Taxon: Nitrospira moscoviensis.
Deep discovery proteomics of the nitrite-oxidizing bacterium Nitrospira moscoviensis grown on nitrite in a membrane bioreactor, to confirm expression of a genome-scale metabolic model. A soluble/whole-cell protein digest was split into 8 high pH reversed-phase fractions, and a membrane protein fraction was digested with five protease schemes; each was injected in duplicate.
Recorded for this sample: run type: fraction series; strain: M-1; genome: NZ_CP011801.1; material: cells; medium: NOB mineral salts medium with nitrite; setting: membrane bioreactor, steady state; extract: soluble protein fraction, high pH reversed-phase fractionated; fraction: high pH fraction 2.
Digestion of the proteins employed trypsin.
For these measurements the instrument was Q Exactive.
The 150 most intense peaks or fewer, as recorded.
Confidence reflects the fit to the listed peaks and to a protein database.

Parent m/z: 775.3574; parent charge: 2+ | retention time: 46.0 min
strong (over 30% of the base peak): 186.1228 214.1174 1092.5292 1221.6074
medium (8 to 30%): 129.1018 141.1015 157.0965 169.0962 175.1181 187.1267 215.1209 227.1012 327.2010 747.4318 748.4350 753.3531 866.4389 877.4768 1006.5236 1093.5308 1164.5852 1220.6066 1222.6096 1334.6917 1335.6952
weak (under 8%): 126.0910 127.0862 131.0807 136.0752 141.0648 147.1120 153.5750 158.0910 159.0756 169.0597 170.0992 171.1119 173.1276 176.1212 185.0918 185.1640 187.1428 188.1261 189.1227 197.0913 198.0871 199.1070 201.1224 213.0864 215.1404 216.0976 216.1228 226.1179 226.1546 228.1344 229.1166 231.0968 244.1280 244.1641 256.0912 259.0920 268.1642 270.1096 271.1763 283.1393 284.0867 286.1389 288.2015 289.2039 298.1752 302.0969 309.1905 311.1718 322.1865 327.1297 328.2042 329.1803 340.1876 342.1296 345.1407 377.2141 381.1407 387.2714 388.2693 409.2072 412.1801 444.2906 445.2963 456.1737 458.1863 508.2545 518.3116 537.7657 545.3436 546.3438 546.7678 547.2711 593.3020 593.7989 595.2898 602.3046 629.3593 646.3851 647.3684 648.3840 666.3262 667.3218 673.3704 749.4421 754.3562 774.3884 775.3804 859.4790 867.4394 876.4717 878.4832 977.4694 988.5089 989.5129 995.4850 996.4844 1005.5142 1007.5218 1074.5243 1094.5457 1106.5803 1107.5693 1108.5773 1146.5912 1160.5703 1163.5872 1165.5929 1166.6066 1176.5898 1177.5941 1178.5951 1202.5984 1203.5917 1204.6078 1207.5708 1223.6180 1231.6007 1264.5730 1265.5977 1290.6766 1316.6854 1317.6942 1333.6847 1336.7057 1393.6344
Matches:
1. GVEGDPELSASMTTR: 99%
Modified residues: none
Elemental formula: C62H104N18O26S
Calculated monoisotopic mass: 1548.7090 Da
Mass error: -5.6 ppm
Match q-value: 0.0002
Source protein: Anthranilate phosphoribosyltransferase (trpD, A0A0K2G7C8)
Protein's organism: Nitrospira moscoviensis
Marked peaks:
| m/z | ion |
|---|---|
| 129.10 | a2 |
| 157.10 | b2 |
| 158.09 | y1-NH3 |
| 175.12 | y1 |
| 176.12 | y1 iso1 |
| 270.11 | int. GDP |
| 284.09 | int. EGD-H2O |
| 286.14 | b3 |
| 302.10 | int. EGD |
| 340.19 | int. PEL |
| 342.13 | int. DPE |
| 377.21 | y3 |
| 458.19 | b5 |
| 508.25 | y4 |
| 537.77 | y10-H2O^2 |
| 546.77 | y10^2 |
| 547.27 | y10^2 iso1 |
| 595.29 | y5 |
| 666.33 | y6 |
| 753.35 | y7 |
| 754.36 | y7 iso1 |
| 866.44 | y8 |
| 867.44 | y8 iso1 |
| 977.47 | y9-H2O |
| 995.49 | y9 |
| 996.48 | y9 iso1 |
| 1074.52 | y10-H2O |
| 1092.53 | y10 |
| 1093.53 | y10 iso1 |
| 1207.57 | y11 |
| 1264.57 | y12 |
| 1393.63 | y13 |
Likely co-fragmented peptide: NVIGGTEETTTGVIR (2+, m/z 773.90): b2 214.12, y2 288.20, b3 327.20, y3 387.27, y4 444.29, y5 545.34, y6 646.39, y7 747.43, y8 876.47, y9 1005.51, y11 1163.59, y12 1220.61, y13 1333.68